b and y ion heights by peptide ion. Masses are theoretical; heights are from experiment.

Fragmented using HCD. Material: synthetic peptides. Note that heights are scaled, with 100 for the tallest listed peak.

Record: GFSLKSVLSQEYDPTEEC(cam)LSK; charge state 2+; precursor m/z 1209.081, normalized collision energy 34
[147.11]=4 "y(1)"
[205.10]=9 "b(2)"
[234.14]=13 "y(2)"
[292.13]=38 "b(3)"
[347.23]=7 "y(3)"
[405.21]=7 "b(4)"
[507.26]=22 "y(4)"
[533.31]=7 "b(5)"
[620.34]=18 "b(6)"
[636.30]=19 "y(5)"
[719.41]=11 "b(7)"
[765.34]=11 "y(6)"
[832.49]=12 "b(8)"
[866.39]=3 "y(7)"
[963.45]=100 "y(8)"
[1006.98]=2 "y(17)++"
[1078.47]=13 "y(9)"
[1176.63]=5 "b(11)"
[1241.54]=10 "y(10)"
[1370.58]=7 "y(11)"
[1454.72]=11 "b(13)"
[1585.67]=18 "y(13)"
[1698.75]=9 "y(14)"
[1884.85]=6 "y(16)"

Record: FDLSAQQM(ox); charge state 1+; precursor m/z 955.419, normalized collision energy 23
[166.05]=9 "y(1)"
[263.10]=2 "b(2)"
[294.11]=84 "y(2)"
[376.19]=6 "b(3)"
[422.17]=94 "y(3)"
[463.22]=8 "b(4)"
[493.21]=60 "y(4)"
[534.26]=19 "b(5)"
[580.24]=47 "y(5)"
[662.31]=77 "b(6)"
[693.32]=33 "y(6)"
[790.37]=100 "b(7)"
[808.35]=4 "y(7)"

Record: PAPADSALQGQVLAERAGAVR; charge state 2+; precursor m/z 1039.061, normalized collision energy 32
[169.10]=4 "b(2)"
[175.12]=10 "y(1)"
[337.19]=1 "b(4)"
[402.25]=2 "y(4)"
[452.21]=4 "b(5)"
[473.28]=4 "y(5)"
[610.28]=1 "b(7)"
[629.38]=5 "y(6)"
[677.88]=1 "y(13)++"
[723.37]=1 "b(8)"
[769.94]=2 "y(15)++"
[813.46]=100 "y(16)++"
[851.43]=2 "b(9)"
[870.97]=4 "y(17)++"
[942.55]=2 "y(9)"
[955.02]=28 "y(19)++"
[990.53]=6 "y(20)++"
[1226.70]=3 "y(12)"
[1448.74]=1 "b(15)"
[1467.84]=2 "y(14)"
[1604.84]=1 "b(16)"
[1903.00]=5 "b(20)"

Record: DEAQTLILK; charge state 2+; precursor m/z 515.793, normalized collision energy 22
[147.11]=13 "y(1)"
[245.08]=81 "b(2)"
[260.20]=17 "y(2)"
[316.11]=20 "b(3)"
[358.24]=1 "y(6)++"
[373.28]=10 "y(3)"
[393.76]=10 "y(7)++"
[444.17]=7 "b(4)"
[458.28]=2 "y(8)++"
[486.36]=7 "y(4)"
[545.22]=3 "b(5)"
[587.41]=31 "y(5)"
[658.30]=5 "b(6)"
[715.47]=37 "y(6)"
[771.39]=7 "b(7)"
[786.51]=100 "y(7)"
[884.47]=4 "b(8)"

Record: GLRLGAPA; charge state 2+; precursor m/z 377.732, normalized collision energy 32
[171.11]=3 "b(2)"
[187.11]=100 "y(2)"
[258.14]=1 "y(3)"
[284.68]=1 "b(6)++"
[327.21]=13 "b(3)"
[333.21]=2 "b(7)++"
[440.30]=2 "b(4)"
[497.32]=20 "b(5)"
[568.36]=90 "b(6)"
[584.35]=6 "y(6)"

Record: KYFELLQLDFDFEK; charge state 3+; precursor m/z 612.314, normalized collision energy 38
[147.11]=26 "y(1)"
[276.16]=31 "y(2)"
[292.17]=8 "b(2)"
[423.22]=51 "y(3)"
[439.23]=15 "b(3)"
[538.25]=39 "y(4)"
[568.28]=30 "b(4)"
[681.36]=100 "b(5)"
[685.32]=54 "y(5)"
[794.44]=32 "b(6)"
[800.35]=71 "y(6)"
[913.43]=44 "y(7)"
[922.50]=12 "b(7)"
[1041.49]=5 "y(8)"

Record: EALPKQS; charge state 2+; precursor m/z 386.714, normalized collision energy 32
[106.05]=13 "y(1)"
[201.09]=34 "b(2)"
[230.13]=25 "y(4)++"
[234.11]=38 "y(2)"
[362.20]=32 "y(3)"
[459.26]=100 "y(4)"
[572.34]=9 "y(5)"

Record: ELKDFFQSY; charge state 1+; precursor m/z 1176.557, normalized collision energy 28
[182.08]=5 "y(1)"
[243.13]=4 "b(2)"
[269.11]=3 "y(2)"
[371.23]=10 "b(3)"
[397.17]=15 "y(3)"
[486.26]=61 "b(4)"
[544.24]=8 "y(4)"
[633.32]=100 "b(5)"
[691.31]=10 "y(5)"
[780.39]=92 "b(6)"
[806.34]=6 "y(6)"
[908.45]=81 "b(7)"
[934.43]=73 "y(7)"
[995.48]=70 "b(8)"
[1047.51]=17 "y(8)"

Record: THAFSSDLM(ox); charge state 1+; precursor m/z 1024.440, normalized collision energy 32
[166.05]=13 "y(1)"
[239.11]=70 "b(2)"
[279.14]=14 "y(2)"
[310.15]=100 "b(3)"
[457.22]=26 "b(4)"
[481.20]=6 "y(4)"
[544.25]=14 "b(5)"
[568.23]=4 "y(5)"
[631.28]=6 "b(6)"
[715.30]=6 "y(6)"
[746.31]=45 "b(7)"
[786.33]=4 "y(7)"
[859.39]=26 "b(8)"
[923.39]=3 "y(8)"